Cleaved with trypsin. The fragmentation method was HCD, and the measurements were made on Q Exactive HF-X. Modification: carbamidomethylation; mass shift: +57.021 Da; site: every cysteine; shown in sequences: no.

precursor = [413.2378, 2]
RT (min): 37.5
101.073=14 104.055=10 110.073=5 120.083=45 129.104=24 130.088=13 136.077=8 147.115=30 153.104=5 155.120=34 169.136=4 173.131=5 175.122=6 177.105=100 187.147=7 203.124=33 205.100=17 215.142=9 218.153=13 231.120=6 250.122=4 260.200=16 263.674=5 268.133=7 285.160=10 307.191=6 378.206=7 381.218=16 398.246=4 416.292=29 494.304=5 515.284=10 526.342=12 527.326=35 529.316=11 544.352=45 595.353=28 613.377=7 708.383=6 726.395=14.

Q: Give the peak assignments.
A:
mz,ion
104.06,immonium M
129.10,y1-H2O
130.09,y1-NH3
136.08,immonium Y
147.12,y1
203.12,a2
218.15,y2
231.12,b2
378.21,int. TLY
381.22,y3
494.30,y4
595.35,y5
708.38,y6-H2O
726.40,y6

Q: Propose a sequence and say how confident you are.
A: VMTLYAK
Confidence in the match: 99%

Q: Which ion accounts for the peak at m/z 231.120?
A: The identity of the m/z 231.120 peak is b2: the first 2 residues (VM), charge 1+.

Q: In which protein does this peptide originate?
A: MarR family transcriptional regulator (RAK27_02490, A0AAW9K268, Carnobacterium maltaromaticum), residues 134 to 140.